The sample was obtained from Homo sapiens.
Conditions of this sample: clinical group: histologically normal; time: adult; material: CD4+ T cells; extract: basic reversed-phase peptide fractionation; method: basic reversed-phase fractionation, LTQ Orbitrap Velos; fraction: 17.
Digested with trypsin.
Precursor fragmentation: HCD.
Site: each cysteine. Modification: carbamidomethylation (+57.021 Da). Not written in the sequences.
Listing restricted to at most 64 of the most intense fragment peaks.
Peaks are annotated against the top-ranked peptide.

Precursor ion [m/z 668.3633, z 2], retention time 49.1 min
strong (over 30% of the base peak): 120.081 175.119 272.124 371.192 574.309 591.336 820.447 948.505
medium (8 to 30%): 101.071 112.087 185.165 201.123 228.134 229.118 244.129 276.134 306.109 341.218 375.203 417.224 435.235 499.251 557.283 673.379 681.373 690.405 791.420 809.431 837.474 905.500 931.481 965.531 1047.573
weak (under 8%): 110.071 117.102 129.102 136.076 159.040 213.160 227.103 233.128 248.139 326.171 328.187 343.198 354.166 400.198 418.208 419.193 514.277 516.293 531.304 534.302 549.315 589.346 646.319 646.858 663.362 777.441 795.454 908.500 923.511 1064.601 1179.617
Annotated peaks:
175.119 → y1 +R
591.336 → y4 +PYR
690.405 → y5 +V
837.474 → y6 +F
965.531 → y7 +Q
1064.601 → y8 +V
589.346 → y9++ +I
159.040 → b1 +[Carbamyl]-D
272.124 → b2 +I
371.192 → b3 +V
499.251 → b4 +Q
646.319 → b5 +F
574.309 → y4-NH3
673.379 → y5-NH3
820.447 → y6-NH3
948.505 → y7-NH3
1047.573 → y8-NH3
244.129 → a2
343.198 → a3
185.165 → IV-CO internal
213.160 → IV internal
228.134 → VQ internal
248.139 → QF-CO internal
276.134 → QF internal
341.218 → IVQ internal
375.203 → VQF internal
417.224 → PYR internal
516.293 → VPYR internal
101.071 → imm. Q
112.087 → imm. R-NH3
120.081 → imm. F
136.076 → imm. Y
Best match: [Carbamyl]-DIVQFVPYRR
Conf.: 0.99
Modified residues: carbamylation on the N-terminus; Elemental formula: C61H94N18O16; Calculated mass: 1334.7095 Da; Precursor error: +1.9 ppm; Explained intensity: 74%; Protein's organism: Homo sapiens; Residues whose order the peaks leave open: P7-R9